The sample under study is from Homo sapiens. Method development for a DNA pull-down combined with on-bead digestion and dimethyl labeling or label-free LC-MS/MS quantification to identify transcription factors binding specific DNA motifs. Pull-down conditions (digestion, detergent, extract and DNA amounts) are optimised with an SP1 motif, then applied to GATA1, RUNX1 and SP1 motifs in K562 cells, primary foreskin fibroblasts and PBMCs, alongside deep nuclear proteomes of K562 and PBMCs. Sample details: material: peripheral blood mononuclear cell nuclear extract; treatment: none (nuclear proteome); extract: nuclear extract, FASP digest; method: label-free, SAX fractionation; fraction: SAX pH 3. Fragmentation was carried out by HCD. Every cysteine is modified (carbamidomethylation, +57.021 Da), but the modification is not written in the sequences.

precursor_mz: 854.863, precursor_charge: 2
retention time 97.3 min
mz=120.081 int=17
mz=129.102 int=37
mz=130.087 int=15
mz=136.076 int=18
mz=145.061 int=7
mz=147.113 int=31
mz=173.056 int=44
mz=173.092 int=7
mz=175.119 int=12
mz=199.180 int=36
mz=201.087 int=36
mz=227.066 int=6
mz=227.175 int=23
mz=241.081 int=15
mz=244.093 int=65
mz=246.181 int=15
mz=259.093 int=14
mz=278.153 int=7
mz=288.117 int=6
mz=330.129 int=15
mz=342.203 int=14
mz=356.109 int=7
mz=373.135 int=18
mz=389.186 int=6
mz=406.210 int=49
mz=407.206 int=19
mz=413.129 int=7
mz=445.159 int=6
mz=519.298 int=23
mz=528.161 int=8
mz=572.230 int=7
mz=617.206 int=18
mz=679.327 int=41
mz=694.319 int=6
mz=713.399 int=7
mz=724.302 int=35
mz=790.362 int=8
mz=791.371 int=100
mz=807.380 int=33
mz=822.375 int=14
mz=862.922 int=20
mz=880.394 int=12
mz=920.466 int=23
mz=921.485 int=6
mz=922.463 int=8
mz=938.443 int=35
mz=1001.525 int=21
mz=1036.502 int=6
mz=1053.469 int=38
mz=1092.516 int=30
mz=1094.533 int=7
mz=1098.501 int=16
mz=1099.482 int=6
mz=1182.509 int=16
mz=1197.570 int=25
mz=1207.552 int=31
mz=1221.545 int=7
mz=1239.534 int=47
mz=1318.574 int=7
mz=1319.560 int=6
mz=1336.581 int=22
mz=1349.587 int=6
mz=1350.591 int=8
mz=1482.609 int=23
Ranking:
1. (carb)-EAEEDGDLQCLCVK - very strong, 99%
Formula: C67H109N19O29S2 | Explained intensity: 51% | Measured neutral mass: 1707.711 Da | Residues the ladder does not order: G6-D7
Assignments:
ion	m/z
b2+	244.09
y3+	406.21
b1+	173.06
y5+	679.33
y1-H2O+	129.10
internal-AE	201.09
y12-H2O++	724.30
y6+	807.38
y10+	1207.55
y1+	147.11
y9+	1092.52
y7+	920.47
y4+	519.30
y11+	1336.58
b3+	373.14
b5+	617.21
internal-AEE	330.13
y2+	246.18
y1-NH3+	130.09
internal-EE-H2O	241.08
internal-EE	259.09
y6-NH3+	790.36
internal-AE-CO	173.09
y11-H2O+	1318.57
a1+	145.06
y11-NH3+	1319.56
y3-NH3+	389.19
internal-AEED	445.16